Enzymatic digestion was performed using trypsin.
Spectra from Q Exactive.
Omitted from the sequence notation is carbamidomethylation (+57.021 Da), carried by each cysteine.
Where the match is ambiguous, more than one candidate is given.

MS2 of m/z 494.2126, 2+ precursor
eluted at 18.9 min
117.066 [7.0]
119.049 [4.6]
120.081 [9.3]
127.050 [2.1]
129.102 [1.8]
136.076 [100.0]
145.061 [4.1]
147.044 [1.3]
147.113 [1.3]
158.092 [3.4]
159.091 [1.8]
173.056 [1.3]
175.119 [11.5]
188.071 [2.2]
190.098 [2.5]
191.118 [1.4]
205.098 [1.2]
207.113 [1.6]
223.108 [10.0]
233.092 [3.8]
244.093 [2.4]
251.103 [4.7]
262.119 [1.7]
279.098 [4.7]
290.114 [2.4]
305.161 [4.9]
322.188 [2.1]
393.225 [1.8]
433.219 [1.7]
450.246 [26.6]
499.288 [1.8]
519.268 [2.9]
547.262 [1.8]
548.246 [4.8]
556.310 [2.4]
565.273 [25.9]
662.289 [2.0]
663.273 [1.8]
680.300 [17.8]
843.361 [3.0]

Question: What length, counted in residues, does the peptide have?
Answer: Peptide length = 9 residues.

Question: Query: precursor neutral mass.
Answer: Subtract 1.00728 from the m/z and multiply the result by 2: 986.411 Da.

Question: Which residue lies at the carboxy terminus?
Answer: Arginine, R.

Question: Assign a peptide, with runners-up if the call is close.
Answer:
* GSYDN[Deamidated]GAFR (99%)

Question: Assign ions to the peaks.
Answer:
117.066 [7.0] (a2)
119.049 [4.6] (none)
120.081 [9.3] (immonium F)
127.050 [2.1] (b2-18)
129.102 [1.8] (none)
136.076 [100.0] (immonium Y)
145.061 [4.1] (b2)
147.044 [1.3] (none)
147.113 [1.3] (none)
158.092 [3.4] (y1-17)
159.091 [1.8] (none)
173.056 [1.3] (N[Deamidated]G internal)
175.119 [11.5] (y1)
188.071 [2.2] (none)
190.098 [2.5] (none)
191.118 [1.4] (none)
205.098 [1.2] (none)
207.113 [1.6] (none)
223.108 [10.0] (SY-28 internal)
233.092 [3.8] (SY-18 internal)
244.093 [2.4] (N[Deamidated]GA internal)
251.103 [4.7] (SY internal)
262.119 [1.7] (none)
279.098 [4.7] (YD internal)
290.114 [2.4] (b3-18)
305.161 [4.9] (y2-17)
322.188 [2.1] (y2)
393.225 [1.8] (y3)
433.219 [1.7] (y4-17)
450.246 [26.6] (y4)
499.288 [1.8] (none)
519.268 [2.9] (none)
547.262 [1.8] (none)
548.246 [4.8] (y5-17)
556.310 [2.4] (none)
565.273 [25.9] (y5)
662.289 [2.0] (y6-18)
663.273 [1.8] (y6-17)
680.300 [17.8] (y6)
843.361 [3.0] (y7)

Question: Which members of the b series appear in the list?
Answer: b2.

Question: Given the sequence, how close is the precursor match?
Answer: We calculate m/z 494.2120, so the error is +1.3 ppm.